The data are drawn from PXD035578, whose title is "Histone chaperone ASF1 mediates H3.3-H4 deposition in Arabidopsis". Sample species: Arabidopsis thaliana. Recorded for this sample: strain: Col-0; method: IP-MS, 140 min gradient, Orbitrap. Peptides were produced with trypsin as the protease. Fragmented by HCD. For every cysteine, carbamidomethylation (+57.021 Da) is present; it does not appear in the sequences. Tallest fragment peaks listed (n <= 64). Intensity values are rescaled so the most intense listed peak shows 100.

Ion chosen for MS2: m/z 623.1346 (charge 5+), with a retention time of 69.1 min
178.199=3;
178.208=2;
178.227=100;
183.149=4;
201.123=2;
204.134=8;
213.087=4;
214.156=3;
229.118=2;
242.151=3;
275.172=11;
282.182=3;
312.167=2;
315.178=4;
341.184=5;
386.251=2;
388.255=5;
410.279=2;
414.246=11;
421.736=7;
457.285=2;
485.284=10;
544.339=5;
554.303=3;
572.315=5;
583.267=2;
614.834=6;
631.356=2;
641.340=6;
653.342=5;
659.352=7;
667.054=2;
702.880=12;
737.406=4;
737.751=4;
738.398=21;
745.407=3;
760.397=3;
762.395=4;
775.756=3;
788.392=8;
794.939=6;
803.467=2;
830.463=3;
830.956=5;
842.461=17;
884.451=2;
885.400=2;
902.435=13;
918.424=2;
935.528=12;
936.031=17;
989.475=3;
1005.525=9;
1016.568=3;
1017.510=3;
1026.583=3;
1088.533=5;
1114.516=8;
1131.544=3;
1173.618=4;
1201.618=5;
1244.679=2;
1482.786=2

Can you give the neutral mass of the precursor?
Subtract 1.00728 from the m/z and multiply the result by 5: 3110.637 Da.

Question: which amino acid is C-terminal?
Residue: lysine (K).

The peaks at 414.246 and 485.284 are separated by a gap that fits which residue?
The match is alanine (A): gap 71.038, residue mass 71.037.

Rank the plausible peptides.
{"RSAVASSENPDKPIALAVERPTYDGVIAGK": "99%"}

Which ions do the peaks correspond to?
y2 (204.134), y3 (275.172), y4 (388.255), y6 (544.339), y12(2+) (653.342), y13(2+) (702.880), y14(2+) (738.398), y15(2+) (794.939), y16(2+) (830.463), y18(2+) (935.528), y21(3+) (737.406), b3 (315.178), b4 (414.246), b5 (485.284), b6 (572.315), b7 (659.352), b8 (788.392), b9 (902.435), b11 (1114.516), b15(2+) (762.395), b6-18 (554.303), b7-18 (641.340), b9-17 (885.400), a4 (386.251), a7 (631.356), a8 (760.397), internal-VE-28 (201.123), internal-PD (213.087), internal-VE (229.118), internal-AVA (242.151), internal-PIA (282.182), internal-PDK (341.184), internal-KPIA (410.279), y18(2+) 13C (936.031)

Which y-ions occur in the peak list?
y2, y3, y4, y6, y12, y13, y14, y15, y16, y18 and y21.

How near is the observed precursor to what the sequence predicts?
Against the calculated m/z of 623.1345, the error is +0.2 ppm.